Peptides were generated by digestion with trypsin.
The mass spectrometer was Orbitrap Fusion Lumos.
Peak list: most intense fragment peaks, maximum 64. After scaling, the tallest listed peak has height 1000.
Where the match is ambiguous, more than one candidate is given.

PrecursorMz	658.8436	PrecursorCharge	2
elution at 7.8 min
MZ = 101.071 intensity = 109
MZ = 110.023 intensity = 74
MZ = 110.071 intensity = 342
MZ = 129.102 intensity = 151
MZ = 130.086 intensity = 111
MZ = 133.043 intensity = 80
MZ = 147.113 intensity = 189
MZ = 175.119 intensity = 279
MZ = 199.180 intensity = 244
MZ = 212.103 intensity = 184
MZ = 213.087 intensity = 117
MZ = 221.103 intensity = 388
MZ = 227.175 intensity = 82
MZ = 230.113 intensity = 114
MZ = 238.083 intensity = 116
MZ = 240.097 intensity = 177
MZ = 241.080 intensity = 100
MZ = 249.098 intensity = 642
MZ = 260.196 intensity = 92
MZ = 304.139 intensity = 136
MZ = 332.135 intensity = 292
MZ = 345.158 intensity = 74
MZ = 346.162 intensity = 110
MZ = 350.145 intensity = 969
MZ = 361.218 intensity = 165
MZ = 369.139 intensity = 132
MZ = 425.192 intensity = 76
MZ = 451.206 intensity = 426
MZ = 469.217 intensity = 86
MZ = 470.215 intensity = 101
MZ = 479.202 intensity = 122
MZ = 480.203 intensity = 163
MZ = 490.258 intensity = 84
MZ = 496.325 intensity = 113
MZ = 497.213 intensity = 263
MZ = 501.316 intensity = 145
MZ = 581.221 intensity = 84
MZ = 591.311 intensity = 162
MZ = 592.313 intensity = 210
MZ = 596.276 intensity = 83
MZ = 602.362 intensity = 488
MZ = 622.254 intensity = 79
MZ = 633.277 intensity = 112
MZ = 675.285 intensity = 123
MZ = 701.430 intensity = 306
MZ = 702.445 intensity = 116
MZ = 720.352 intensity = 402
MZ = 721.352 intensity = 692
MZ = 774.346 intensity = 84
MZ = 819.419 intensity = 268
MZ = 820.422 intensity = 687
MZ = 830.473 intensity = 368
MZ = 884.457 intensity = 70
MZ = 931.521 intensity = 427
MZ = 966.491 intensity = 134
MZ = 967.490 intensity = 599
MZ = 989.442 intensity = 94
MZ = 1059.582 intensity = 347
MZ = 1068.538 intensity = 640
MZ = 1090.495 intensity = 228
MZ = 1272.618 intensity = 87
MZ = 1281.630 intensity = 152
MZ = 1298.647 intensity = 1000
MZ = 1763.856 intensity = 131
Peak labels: 101.071 -> a1; 175.119 -> y1; 230.113 -> a2; 240.097 -> b2-H2O; 241.080 -> b2-NH3; 369.139 -> b3-NH3; 501.316 -> y5; 602.362 -> y6; 701.430 -> y7; 830.473 -> y8; 931.521 -> y9; 1059.582 -> y10
First choice: QEQTEVTAALAR (0.99)
Elemental formula: C54H93N17O21
Precursor error: -0.4 ppm
Intensity explained: 20%
Backbone bonds with an ion: 7 of 11
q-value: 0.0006